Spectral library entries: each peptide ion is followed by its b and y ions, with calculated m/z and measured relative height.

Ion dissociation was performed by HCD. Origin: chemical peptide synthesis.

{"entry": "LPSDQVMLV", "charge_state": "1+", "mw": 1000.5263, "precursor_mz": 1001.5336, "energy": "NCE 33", "peak_list": [[211.144, 15, "b2"], [298.176, 15, "b3"], [413.203, 41, "b4"], [541.262, 100, "b5"], [640.330, 79, "b6"], [771.371, 52, "b7"], [884.455, 20, "b8"]]}

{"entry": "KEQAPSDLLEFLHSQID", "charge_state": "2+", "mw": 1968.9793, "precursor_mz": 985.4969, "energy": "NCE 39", "peak_list": [[134.045, 33, "y1"], [247.129, 24, "y2"], [258.145, 70, "b2"], [375.187, 16, "y3"], [386.203, 75, "b3"], [457.241, 82, "b4"], [599.278, 100, "y5"], [712.362, 22, "y6"], [756.352, 37, "b7"], [798.407, 23, "b14(2+)"], [869.436, 35, "b8"], [982.520, 18, "b9"], [1111.563, 39, "b10"], [1258.631, 22, "b11"], [1371.715, 16, "b12"]]}

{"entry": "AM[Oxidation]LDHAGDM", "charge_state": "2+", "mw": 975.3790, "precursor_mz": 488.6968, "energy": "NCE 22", "peak_list": [[150.058, 30, "y1"], [219.080, 32, "b2"], [265.085, 11, "y2"], [322.107, 2, "y3"], [332.164, 5, "b3"], [414.171, 25, "b8(2+)"], [453.178, 20, "y8(2+)"], [530.203, 5, "y5"], [584.250, 7, "b5"], [645.230, 22, "y6"], [655.287, 5, "b6"], [712.308, 10, "b7"], [758.314, 100, "y7"], [827.335, 42, "b8"], [905.349, 9, "y8"]]}